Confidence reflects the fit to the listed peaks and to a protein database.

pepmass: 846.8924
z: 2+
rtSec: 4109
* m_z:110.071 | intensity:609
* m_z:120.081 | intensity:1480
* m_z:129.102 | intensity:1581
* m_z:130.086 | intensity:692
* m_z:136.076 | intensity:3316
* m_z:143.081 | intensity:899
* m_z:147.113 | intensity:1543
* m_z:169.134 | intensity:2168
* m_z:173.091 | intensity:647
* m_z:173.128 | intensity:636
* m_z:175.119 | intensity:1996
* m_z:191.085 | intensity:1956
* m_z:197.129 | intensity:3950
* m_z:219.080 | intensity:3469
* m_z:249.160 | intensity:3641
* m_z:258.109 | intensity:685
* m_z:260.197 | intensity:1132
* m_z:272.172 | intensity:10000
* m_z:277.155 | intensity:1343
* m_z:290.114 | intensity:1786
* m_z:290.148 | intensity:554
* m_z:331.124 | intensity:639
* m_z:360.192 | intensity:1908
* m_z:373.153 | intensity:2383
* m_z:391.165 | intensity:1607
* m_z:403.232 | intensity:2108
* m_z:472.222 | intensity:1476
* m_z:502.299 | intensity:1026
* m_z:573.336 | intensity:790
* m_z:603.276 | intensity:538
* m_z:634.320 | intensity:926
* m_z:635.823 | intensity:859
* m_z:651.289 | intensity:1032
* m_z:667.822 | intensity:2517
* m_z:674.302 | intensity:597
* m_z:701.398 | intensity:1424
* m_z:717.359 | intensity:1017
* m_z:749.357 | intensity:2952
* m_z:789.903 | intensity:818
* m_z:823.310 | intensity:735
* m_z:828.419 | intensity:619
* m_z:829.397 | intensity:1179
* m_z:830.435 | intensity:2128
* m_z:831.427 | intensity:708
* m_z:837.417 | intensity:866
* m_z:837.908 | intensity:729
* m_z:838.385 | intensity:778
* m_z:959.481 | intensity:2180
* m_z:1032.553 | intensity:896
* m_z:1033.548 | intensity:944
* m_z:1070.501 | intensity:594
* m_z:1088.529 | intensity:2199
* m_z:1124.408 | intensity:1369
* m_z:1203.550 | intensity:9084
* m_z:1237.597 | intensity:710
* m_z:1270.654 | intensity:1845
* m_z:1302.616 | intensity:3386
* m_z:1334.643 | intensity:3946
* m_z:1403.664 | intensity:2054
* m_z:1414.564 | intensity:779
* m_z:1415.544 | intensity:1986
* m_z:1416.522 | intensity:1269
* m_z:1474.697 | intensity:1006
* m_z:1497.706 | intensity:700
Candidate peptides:
* SMATVDEEEQAVLDR, probability 99%
Mods: none | Chemical formula: C68H113N19O29S | Calculated monoisotopic mass: 1691.7672 Da | Bond coverage: 13 of 14 | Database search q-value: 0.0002 | Precursor neutral mass: 1691.770 Da
Explained peaks: 175.119 -> y1; 191.085 -> a2; 219.080 -> b2; 290.114 -> b3; 290.148 -> y2; 373.153 -> b4-H2O; 391.165 -> b4; 403.232 -> y3; 472.222 -> b5-H2O; 502.299 -> y4; 573.336 -> y5; 701.398 -> y6; 830.435 -> y7; 838.385 -> precursor-NH3(2+); 959.481 -> y8; 1070.501 -> y9-H2O; 1088.529 -> y9; 1203.550 -> y10; 1302.616 -> y11; 1403.664 -> b13; 1474.697 -> y13

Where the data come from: Source organism: Rattus norvegicus. The digest was prepared with trypsin. The instrument was Orbitrap Exploris 480, and the fragmentation method was HCD.